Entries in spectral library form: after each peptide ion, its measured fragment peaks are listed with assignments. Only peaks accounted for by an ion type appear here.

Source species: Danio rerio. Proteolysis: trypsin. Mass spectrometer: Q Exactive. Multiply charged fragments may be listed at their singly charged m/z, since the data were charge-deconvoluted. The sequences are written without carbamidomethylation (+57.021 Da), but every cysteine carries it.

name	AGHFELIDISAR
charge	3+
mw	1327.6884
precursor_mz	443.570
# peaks
883.431	325 b8
655.318	6107 b6
627.324	1478 a6
561.299	10000 y5
542.234	3261 b5
514.239	264 a5
471.197	573 internal GHFE
446.271	4786 y4
414.174	441 internal HFE
413.191	710 b4
385.197	605 a4
333.187	5772 y3
316.159	941 y3-NH3
285.135	695 internal HF
266.124	2529 b3
248.115	307 b3-H2O
246.155	938 y2
229.118	974 internal ID
223.638	438 y4^2+
201.124	2739 internal IS
183.112	427 internal IS-H2O
175.119	2211 y1
173.128	391 internal IS-CO
159.076	637 internal SA
158.092	1019 y1-NH3
120.081	3638 F immonium
110.071	3284 H immonium
102.055	526 E immonium
//
Match probability: 0.99

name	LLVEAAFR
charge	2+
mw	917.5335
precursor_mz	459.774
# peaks
805.456	1534 y7
692.372	10000 y6
593.303	4744 y5
575.291	460 y5-H2O
464.261	3464 y4
393.226	510 y3
376.200	272 y3-NH3
371.192	218 internal VEAA
326.244	136 b3
322.187	248 y2
305.161	679 y2-NH3
300.155	315 internal VEA
229.117	809 internal VE
227.175	4033 b2
213.160	328 internal LV
201.123	1015 internal VE-CO
199.180	7368 a2
185.165	886 internal LV-CO
175.119	1483 y1
158.092	276 y1-NH3
120.081	1931 F immonium
102.055	587 E immonium
//
Match probability: 0.99

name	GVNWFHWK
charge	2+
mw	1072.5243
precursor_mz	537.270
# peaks
917.443	3491 y6
900.415	1007 y6-NH3
803.400	1360 y5
617.316	2458 y4
585.255	838 internal NWFH
470.252	1606 y3
448.197	387 internal NWF
402.204	382 y5^2+
333.192	2225 y2
324.146	823 internal HW
316.166	285 y2-NH3
301.129	536 internal NW
285.135	1177 internal FH
273.133	815 internal NW-CO
271.139	735 b3
257.140	363 internal FH-CO
159.091	1904 W immonium
157.097	2275 b2
147.113	1947 y1
130.086	1383 y1-NH3
129.102	10000 a2
120.081	3472 F immonium
110.071	2153 H immonium
//
Match probability: 0.99

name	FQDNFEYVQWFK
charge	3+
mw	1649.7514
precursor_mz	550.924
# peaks
870.452	2418 y6
781.310	216 b6
764.288	331 b6-NH3
707.386	2028 y5
652.272	1581 b5
635.242	375 b5-NH3
624.275	466 a5
608.320	1997 y4
591.294	2020 y4-NH3
590.310	538 y4-H2O
505.202	1841 b4
488.179	609 b4-NH3
480.260	1987 y3
477.208	338 a4
414.212	279 internal VQW
377.145	474 internal DNF
358.134	376 internal QDN
315.146	347 internal QW
294.181	1490 y2
287.151	349 internal QW-CO
276.134	1517 b2
263.139	233 internal YV
259.108	354 b2-NH3
244.093	440 internal QD
235.144	1082 internal YV-CO
230.077	769 internal DN
228.134	991 internal VQ
159.092	1024 W immonium
147.113	1757 y1
136.076	7554 Y immonium
130.086	865 y1-NH3
129.102	1044 y1-H2O
120.081	10000 F immonium
102.055	3662 E immonium
101.071	1211 Q immonium
//
Match probability: 0.99